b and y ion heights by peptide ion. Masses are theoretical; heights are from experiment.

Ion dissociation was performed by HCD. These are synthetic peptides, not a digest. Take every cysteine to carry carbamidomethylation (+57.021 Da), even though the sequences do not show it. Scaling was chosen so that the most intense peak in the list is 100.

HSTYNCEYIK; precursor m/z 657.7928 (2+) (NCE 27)
```text
147.113:38 = y1
225.098:75 = b2
260.197:24 = y2
326.146:5 = b3
423.260:16 = y3
446.666:9 = b7(2+)
489.209:5 = b4
528.198:7 = b8(2+)
552.303:5 = y4
603.252:12 = b5
712.333:9 = y5
763.283:5 = b6
826.376:13 = y6
892.325:38 = b7
989.440:20 = y7
1055.389:47 = b8
1090.487:83 = y8
1168.473:37 = b9
1177.519:100 = y9
```

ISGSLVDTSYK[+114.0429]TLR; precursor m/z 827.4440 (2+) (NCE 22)
```text
175.119:8 = y1
201.123:5 = b2
288.203:3 = y2
345.177:19 = b4
389.251:13 = y3
458.261:18 = b5
557.329:22 = b6
631.389:10 = y4
655.359:10 = y10(2+)
672.356:12 = b7
698.875:7 = y11(2+)
727.386:36 = y12(2+)
770.902:30 = y13(2+)
773.404:7 = b8
794.452:14 = y5
881.484:19 = y6
982.532:32 = y7
1097.559:100 = y8
1196.627:64 = y9
1265.637:10 = b11
1309.711:11 = y10
1453.765:3 = y12
1479.769:4 = b13
1540.797:3 = y13
```

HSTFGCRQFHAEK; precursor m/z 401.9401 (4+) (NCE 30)
```text
147.113:66 = y1
225.098:62 = b2
242.629:18 = y4(2+)
276.155:27 = y2
326.146:38 = b3
347.193:82 = y3
378.182:5 = y9(3+)
420.189:35 = b10(3+)
423.687:22 = b7(2+)
427.205:11 = y10(3+)
443.868:5 = b11(3+)
458.243:4 = y7(2+)
473.214:11 = b4
484.251:24 = y4
486.883:24 = b12(3+)
487.717:47 = b8(2+)
530.236:17 = b5
538.259:37 = y8(2+)
561.251:72 = b9(2+)
566.769:95 = y9(2+)
629.780:18 = b10(2+)
640.304:100 = y10(2+)
690.828:15 = y11(2+)
1121.495:3 = b9
```

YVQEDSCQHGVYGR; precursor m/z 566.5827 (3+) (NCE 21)
```text
263.139:28 = b2
391.198:8 = b3
395.204:1 = y3
488.725:2 = y8(2+)
520.240:2 = b4
532.241:7 = y9(2+)
551.294:2 = y5
589.754:15 = y10(2+)
635.267:1 = b5
654.275:34 = y11(2+)
718.305:100 = y12(2+)
767.839:8 = y13(2+)
```

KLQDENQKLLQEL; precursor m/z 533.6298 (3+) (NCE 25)
```text
132.102:61 = y1
242.186:4 = b2
261.145:14 = y2
364.682:4 = b6(2+)
370.245:8 = b3
389.203:4 = y3
485.272:4 = b4
492.759:3 = b8(2+)
549.301:19 = b9(2+)
605.843:59 = b10(2+)
669.872:63 = b11(2+)
728.357:7 = b6
734.394:100 = b12(2+)
743.466:5 = y6
856.416:12 = b7
984.511:4 = b8
```

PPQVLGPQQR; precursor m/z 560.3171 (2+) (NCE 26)
```text
175.119:6 = y1
195.113:4 = b2
293.159:3 = y5(2+)
303.178:2 = y2
323.171:9 = b3
349.701:2 = y6(2+)
399.235:3 = y7(2+)
422.240:14 = b4
463.264:6 = y8(2+)
511.791:100 = y9(2+)
528.289:11 = y4
535.324:22 = b5
585.310:42 = y5
592.345:5 = b6
698.394:30 = y6
797.463:23 = y7
817.457:2 = b8
925.521:13 = y8
945.515:2 = b9
1022.574:14 = y9
```

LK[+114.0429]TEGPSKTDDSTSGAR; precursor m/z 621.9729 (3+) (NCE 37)
```text
175.119:10 = y1
246.156:1 = y2
303.178:7 = y3
356.229:11 = b2
390.210:14 = y4
457.277:5 = b3
491.257:15 = y5
519.247:14 = y10(2+)
562.763:6 = y11(2+)
578.289:53 = y6
586.301:4 = b10(2+)
611.289:20 = y12(2+)
639.800:54 = y13(2+)
643.341:6 = b5
693.316:47 = y7
704.321:18 = y14(2+)
754.845:57 = y15(2+)
808.343:49 = y8
827.426:2 = b7
875.914:15 = y16(2+)
909.391:100 = y9
1037.486:16 = y10
1124.518:17 = y11
1221.571:8 = y12
1278.592:12 = y13
1407.635:3 = y14
```

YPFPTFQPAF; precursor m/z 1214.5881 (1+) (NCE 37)
```text
166.086:22 = y1
237.123:42 = y2
261.123:100 = b2
334.176:48 = y3
408.192:36 = b3
462.235:3 = y4
505.245:12 = b4
606.292:10 = b5
609.303:7 = y5
753.361:4 = b6
807.404:4 = y7
```

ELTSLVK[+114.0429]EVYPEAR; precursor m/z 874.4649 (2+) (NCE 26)
```text
175.119:8 = y1
243.134:5 = b2
246.156:6 = y2
344.182:5 = b3
375.199:2 = y3
431.214:4 = b4
472.251:100 = y4
544.298:12 = b5
553.285:4 = y8(2+)
602.820:5 = y9(2+)
635.315:57 = y5
643.366:12 = b6
659.362:5 = y10(2+)
702.878:11 = y11(2+)
734.383:24 = y6
753.402:13 = y12(2+)
809.944:3 = y13(2+)
863.426:43 = y7
885.504:11 = b7
1014.547:7 = b8
1105.564:59 = y8
1113.615:18 = b9
1204.632:39 = y9
1276.678:23 = b10
1317.716:9 = y10
1404.748:6 = y11
```

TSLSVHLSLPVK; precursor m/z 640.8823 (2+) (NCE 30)
```text
147.113:55 = y1
189.087:32 = b2
246.181:8 = y2
302.171:8 = b3
343.234:82 = y3
389.203:16 = b4
397.250:28 = y7(2+)
446.784:12 = y8(2+)
456.318:16 = y4
488.271:3 = b5
490.300:36 = y9(2+)
518.295:8 = b10(2+)
543.350:39 = y5
546.842:57 = y10(2+)
590.358:32 = y11(2+)
625.330:21 = b6
656.434:43 = y6
738.414:24 = b7
793.493:100 = y7
825.446:19 = b8
892.561:36 = y8
938.531:40 = b9
979.594:64 = y9
1035.583:5 = b10
1092.678:18 = y10
1134.652:16 = b11
```

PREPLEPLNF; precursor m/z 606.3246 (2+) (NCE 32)
```text
166.086:13 = y1
254.161:5 = b2
280.129:20 = y2
297.174:3 = b5(2+)
361.695:7 = b6(2+)
383.204:6 = b3
410.222:36 = b7(2+)
466.764:3 = b8(2+)
480.257:2 = b4
490.266:12 = y4
523.785:2 = b9(2+)
593.341:18 = b5
722.383:100 = b6
819.436:3 = b7
932.520:34 = b8
1046.563:8 = b9
```

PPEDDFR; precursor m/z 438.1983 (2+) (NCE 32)
```text
175.119:11 = y1
195.113:2 = b2
322.187:98 = y2
389.672:50 = y6(2+)
437.214:12 = y3
552.241:19 = y4
554.209:20 = b5
681.284:32 = y5
778.337:100 = y6
```

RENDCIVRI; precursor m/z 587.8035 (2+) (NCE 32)
```text
288.203:14 = y2
338.129:7 = b5(2+)
515.221:100 = b4
522.256:50 = b8(2+)
660.386:86 = y5
675.252:36 = b5
788.336:43 = b6
887.404:43 = b7
889.456:14 = y7
1018.499:21 = y8
```